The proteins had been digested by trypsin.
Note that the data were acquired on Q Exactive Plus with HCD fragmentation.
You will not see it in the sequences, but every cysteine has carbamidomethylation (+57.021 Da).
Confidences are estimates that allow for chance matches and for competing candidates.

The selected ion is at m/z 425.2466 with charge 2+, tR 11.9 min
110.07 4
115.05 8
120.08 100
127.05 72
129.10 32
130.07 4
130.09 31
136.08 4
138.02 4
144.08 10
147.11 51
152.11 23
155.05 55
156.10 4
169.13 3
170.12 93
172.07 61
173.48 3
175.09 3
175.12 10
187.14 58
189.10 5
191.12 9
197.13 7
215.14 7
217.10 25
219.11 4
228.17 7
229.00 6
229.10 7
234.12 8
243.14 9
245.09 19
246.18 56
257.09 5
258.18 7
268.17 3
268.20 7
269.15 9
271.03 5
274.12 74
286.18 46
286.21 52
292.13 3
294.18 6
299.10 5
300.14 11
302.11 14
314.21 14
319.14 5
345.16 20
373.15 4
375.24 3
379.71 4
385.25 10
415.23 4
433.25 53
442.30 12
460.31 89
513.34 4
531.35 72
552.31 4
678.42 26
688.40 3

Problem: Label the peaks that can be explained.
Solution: 147.11 [y1+] | 246.18 [y2+] | 460.31 [y3+] | 531.35 [y4+] | 678.42 [y5+] | 172.07 [b2+] | 319.14 [b3+] | 129.10 [y1-H2O+] | 130.09 [y1-NH3+] | 228.17 [y2-H2O+] | 442.30 [y3-H2O+] | 513.34 [y4-H2O+] | 155.05 [b2-NH3+] | 302.11 [b3-NH3+] | 373.15 [b4-NH3+] | 144.08 [a2+] | 191.12 [int FA-CO] | 219.11 [int FA] | 258.18 [int AK[+86.0368]-CO] | 286.18 [int AK[+86.0368]] | 286.21 [int K[+86.0368]V-CO] | 314.21 [int K[+86.0368]V] | 385.25 [int AK[+86.0368]V] | 433.25 [int FAK[+86.0368]] | 120.08 [imm. F]

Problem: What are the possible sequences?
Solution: GNFAK[+86.0368]VK 90%

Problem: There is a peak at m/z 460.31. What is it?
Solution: The m/z 460.31 peak is y3+, meaning the last 3 residues (KVK), charge 1+.

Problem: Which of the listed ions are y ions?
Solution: y1, y2, y3, y4 and y5.